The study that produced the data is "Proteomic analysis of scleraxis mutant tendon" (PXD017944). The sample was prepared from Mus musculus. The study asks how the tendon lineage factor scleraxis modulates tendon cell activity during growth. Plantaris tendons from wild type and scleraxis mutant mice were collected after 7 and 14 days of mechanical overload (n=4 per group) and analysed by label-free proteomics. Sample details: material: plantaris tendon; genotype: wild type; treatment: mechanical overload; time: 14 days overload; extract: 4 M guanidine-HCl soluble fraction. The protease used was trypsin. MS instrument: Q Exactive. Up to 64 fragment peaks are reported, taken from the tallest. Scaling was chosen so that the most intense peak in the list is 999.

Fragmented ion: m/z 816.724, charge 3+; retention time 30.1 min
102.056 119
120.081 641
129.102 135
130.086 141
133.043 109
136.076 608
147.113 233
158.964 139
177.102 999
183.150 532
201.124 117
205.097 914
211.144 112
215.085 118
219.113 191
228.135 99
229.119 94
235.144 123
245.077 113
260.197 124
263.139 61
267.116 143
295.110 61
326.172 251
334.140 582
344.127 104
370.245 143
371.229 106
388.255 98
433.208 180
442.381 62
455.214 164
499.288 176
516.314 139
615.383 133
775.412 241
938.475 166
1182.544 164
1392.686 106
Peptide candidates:
  GFEVVYMTEPIDEYC[Carbamidomethyl]VQQLK (secure, 99%)
Modifications: carbamidomethylation on C15
Calculated mass: 2447.1389 Da
Matched intensity: 93%
Bonds covered: 12 of 19
Order taken from the database: G1-F2, V5-E9, P10-I11, D12-E13
Fragment matches:
| m/z | ion |
|---|---|
| 147.11 | y(1) |
| 260.20 | y(2) |
| 388.26 | y(3) |
| 516.31 | y(4) |
| 615.38 | y(5) |
| 775.41 | y(6) |
| 938.48 | y(7) |
| 1182.54 | y(9) |
| 1392.69 | y(11) |
| 205.10 | b(2) |
| 334.14 | b(3) |
| 433.21 | b(4) |
| 129.10 | y(1)-H2O |
| 130.09 | y(1)-NH3 |
| 370.25 | y(3)-H2O |
| 371.23 | y(3)-NH3 |
| 499.29 | y(4)-NH3 |
| 177.10 | a(2) |
| 183.15 | int PI-CO |
| 201.12 | int EV-CO |
| 211.14 | int PI |
| 228.14 | int VQ |
| 229.12 | int EV |
| 235.14 | int VY-CO |
| 245.08 | int DE |
| 263.14 | int VY |
| 267.12 | int YM-CO |
| 295.11 | int YM |
| 326.17 | int PID |
| 455.21 | int EPID |
| 102.06 | imm. E |
| 120.08 | imm. F |
| 133.04 | imm. C(cam) |
| 136.08 | imm. Y |